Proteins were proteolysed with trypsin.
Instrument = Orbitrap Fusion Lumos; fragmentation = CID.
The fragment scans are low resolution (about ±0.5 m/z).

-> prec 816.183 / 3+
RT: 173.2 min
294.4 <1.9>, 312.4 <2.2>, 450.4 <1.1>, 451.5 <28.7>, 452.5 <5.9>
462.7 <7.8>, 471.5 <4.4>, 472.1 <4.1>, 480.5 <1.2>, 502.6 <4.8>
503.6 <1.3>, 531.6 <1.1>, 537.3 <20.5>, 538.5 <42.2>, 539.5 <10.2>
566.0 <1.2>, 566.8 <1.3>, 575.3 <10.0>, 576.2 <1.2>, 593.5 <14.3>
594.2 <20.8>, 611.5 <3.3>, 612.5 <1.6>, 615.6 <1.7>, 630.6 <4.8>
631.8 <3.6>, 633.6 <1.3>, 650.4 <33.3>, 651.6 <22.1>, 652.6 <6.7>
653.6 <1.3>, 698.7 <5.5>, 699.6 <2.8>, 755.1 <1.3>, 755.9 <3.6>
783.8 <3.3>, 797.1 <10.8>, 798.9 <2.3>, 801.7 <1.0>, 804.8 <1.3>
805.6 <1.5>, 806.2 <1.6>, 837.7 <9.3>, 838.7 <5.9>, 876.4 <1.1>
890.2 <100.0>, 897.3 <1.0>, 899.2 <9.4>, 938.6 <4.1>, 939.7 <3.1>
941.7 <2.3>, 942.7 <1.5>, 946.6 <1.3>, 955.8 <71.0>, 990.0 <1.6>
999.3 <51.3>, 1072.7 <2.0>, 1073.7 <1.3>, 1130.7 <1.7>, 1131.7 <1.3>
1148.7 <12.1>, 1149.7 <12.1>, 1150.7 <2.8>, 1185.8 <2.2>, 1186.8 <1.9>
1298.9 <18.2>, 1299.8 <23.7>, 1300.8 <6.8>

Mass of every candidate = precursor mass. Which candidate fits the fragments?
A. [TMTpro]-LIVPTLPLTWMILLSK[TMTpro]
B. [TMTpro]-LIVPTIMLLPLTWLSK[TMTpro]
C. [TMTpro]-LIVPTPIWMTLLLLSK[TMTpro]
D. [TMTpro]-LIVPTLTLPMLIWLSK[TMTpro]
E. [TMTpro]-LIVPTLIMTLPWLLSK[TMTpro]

Candidate B, [TMTpro]-LIVPTIMLLPLTWLSK[TMTpro]. Ion matches (b and y): 6 for A, 14 for B, 6 for C, 7 for D and 8 for E.

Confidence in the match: 0.99
Fragment matches:
ion	m/z
y1	451.5
y1 isotope	452.5
y2	538.5
y2 isotope	539.5
y7++	575.3
b8++	593.5
b3	630.6
b9++	650.4
b10++	698.7
y4	837.7
y4 isotope	838.7
y5	938.6
y5 isotope	939.7
b6	941.7
b6 isotope	942.7
b7	1072.7
b7 isotope	1073.7
y7	1148.7
b8	1185.8
b8 isotope	1186.8
b9	1298.9